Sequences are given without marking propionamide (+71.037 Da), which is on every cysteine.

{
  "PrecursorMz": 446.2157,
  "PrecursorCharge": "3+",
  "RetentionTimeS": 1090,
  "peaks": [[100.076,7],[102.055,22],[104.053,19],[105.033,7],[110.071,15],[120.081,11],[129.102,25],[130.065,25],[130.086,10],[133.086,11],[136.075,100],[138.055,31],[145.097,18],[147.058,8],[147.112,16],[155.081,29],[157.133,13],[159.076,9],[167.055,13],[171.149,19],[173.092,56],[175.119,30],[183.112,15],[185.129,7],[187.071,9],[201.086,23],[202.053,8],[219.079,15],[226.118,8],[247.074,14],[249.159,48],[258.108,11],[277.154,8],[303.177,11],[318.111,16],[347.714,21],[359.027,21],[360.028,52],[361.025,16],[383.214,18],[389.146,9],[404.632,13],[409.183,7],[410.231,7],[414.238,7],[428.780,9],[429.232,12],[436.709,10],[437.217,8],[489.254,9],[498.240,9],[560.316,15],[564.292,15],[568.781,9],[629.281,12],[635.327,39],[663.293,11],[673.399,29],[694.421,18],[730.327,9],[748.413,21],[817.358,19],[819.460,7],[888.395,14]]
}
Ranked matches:
* AEMDAAIASCKR [95%]
Modified residues: only the fixed ones; Calculated mass: 1335.6275 Da; Intensity explained: 22%; Protein match: Methylmalonate-semialdehyde/malonate-semialdehyde dehydrogenase [acylating], mitochondrial (ALDH6A1, Q02252); Location: 77-88; Species: Homo sapiens; Precursor neutral mass: 1335.625 Da; Stretches of unproven order: A1-E2, M3-A5, S9-K11
Labelled peaks: imm(E) at 102.055 | imm(M) at 104.053 | a2 at 173.092 | y1 at 175.119 | b2 at 201.086 | y7(2+) at 410.231 | y4 at 564.292 | y10(2+) at 568.781 | y5 at 635.327 | y6 at 748.413 | y7 at 819.460
Likely co-fragmented peptide: YLATASTMDHAR/3 at m/z 446.22, with b2 at 277.154 | y3 at 383.214 | y4 at 498.240 | y5 at 629.281 | y6 at 730.327 | y7 at 817.358 | y8 at 888.395

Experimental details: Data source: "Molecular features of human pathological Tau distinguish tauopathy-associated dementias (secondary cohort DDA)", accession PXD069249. Taxon: Homo sapiens. Experimental condition: material: brain tissue, Brodmann area 39; extract: sarkosyl-insoluble fraction; clinical group: Pick's disease. The proteins underwent trypsin digestion. MS2 spectra: HCD, acquired on Q Exactive HF.